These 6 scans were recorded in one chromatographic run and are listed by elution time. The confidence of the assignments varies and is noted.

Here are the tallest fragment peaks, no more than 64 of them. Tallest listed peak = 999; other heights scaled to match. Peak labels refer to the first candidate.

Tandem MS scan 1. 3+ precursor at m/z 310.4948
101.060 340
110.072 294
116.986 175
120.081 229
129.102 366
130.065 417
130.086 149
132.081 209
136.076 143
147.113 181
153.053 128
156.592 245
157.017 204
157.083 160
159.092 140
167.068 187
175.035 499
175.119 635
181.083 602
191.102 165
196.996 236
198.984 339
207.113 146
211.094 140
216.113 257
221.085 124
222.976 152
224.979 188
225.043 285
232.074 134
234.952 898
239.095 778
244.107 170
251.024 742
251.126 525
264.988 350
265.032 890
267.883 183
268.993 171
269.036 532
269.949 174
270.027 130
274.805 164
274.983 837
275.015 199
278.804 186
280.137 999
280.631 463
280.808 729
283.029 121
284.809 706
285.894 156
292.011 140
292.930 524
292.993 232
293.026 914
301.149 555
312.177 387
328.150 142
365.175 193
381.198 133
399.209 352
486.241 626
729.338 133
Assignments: none
Peptide matches: unidentified
Observed mass: 928.463 Da

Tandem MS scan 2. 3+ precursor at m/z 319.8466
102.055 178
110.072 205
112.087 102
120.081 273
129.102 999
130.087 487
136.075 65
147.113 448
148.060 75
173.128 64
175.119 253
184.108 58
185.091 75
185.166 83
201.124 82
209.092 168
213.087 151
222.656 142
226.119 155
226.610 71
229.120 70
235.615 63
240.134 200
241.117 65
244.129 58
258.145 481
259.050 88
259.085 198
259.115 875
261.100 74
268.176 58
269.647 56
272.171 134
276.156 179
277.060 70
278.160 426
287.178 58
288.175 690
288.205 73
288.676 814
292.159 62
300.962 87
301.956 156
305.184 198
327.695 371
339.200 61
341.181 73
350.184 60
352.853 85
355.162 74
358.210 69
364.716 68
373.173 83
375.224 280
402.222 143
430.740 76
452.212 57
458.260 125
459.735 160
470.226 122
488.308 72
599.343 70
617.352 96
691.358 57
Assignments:
m/z 147.11: y1
m/z 375.22: y3
m/z 488.31: y4
m/z 201.12: b2
m/z 258.15: b3
m/z 373.17: b4
m/z 470.23: b5
m/z 129.10: y1-H2O
m/z 130.09: y1-NH3
m/z 240.13: b3-H2O
m/z 355.16: b4-H2O
m/z 452.21: b5-H2O
m/z 173.13: a2
Peptide matches:
  LSGDPLDLK (prob. 0.85)
Molecular formula: C42H72N10O15
Matched intensity: 30%
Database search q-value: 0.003
Observed mass: 956.518 Da

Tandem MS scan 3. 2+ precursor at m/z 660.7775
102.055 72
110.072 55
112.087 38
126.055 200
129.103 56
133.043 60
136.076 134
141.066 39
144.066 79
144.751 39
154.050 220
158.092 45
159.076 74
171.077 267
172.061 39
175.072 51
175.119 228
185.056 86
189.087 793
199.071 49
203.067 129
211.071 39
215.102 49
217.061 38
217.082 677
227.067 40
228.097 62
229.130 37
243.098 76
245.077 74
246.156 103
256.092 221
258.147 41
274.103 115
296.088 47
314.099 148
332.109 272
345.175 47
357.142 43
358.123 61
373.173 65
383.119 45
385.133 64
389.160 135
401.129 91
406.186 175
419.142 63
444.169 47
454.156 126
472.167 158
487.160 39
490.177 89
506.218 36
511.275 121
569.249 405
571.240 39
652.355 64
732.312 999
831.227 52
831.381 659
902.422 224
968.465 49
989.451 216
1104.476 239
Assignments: none
Peptide matches: not identified
Observed mass: 1319.540 Da

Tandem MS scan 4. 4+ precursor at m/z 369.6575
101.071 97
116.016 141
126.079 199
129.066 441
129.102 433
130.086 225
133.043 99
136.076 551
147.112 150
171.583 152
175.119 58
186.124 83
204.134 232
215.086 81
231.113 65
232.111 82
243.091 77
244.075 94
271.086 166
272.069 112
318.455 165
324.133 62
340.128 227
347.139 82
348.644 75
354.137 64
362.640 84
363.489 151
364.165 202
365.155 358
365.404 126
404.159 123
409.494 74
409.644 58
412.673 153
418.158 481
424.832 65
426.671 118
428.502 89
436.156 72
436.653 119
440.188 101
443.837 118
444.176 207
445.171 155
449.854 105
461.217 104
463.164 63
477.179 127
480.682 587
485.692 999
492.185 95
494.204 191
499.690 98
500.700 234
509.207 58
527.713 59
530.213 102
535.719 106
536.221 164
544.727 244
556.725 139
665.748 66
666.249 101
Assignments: none
Peptide matches: no reliable match
Observed mass: 1474.601 Da

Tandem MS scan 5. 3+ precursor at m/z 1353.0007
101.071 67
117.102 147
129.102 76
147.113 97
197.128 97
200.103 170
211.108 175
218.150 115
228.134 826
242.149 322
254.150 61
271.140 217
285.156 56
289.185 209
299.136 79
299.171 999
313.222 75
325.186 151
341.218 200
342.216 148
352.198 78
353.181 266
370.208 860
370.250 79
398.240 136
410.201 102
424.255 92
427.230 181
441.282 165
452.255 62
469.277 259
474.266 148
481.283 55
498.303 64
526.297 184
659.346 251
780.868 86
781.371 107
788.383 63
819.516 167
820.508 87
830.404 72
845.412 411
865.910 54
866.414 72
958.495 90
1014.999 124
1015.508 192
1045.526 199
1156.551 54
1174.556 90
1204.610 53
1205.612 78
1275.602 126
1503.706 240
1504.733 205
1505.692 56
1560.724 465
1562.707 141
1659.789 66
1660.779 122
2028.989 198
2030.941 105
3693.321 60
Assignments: none
Peptide matches: unknown
Observed mass: 4055.980 Da

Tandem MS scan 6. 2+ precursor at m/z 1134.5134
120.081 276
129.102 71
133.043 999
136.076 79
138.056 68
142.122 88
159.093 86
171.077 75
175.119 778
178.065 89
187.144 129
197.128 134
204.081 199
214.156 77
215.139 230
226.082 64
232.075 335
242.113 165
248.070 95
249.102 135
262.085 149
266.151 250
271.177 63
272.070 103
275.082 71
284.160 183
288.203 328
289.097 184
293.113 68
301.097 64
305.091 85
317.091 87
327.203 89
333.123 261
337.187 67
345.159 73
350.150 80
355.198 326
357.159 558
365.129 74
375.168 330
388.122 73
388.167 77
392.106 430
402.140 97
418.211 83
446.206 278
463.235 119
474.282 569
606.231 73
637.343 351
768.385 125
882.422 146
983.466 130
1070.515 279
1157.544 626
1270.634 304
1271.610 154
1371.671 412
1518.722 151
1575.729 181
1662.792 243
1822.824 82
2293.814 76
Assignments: none
Peptide matches: not identified
Observed mass: 2267.012 Da

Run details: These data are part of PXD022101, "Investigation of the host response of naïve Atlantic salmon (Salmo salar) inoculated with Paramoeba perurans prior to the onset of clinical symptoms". organism=Salmo salar. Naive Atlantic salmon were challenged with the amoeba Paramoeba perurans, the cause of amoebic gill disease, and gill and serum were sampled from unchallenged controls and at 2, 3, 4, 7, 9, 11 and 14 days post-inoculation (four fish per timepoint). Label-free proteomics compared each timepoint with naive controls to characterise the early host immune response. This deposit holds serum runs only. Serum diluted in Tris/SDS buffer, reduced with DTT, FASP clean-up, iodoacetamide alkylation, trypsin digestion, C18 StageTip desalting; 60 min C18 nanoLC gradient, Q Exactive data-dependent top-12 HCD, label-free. Experimental condition: material: blood serum. The proteins were cleaved with trypsin. Which instrument and fragmentation? Q Exactive and HCD.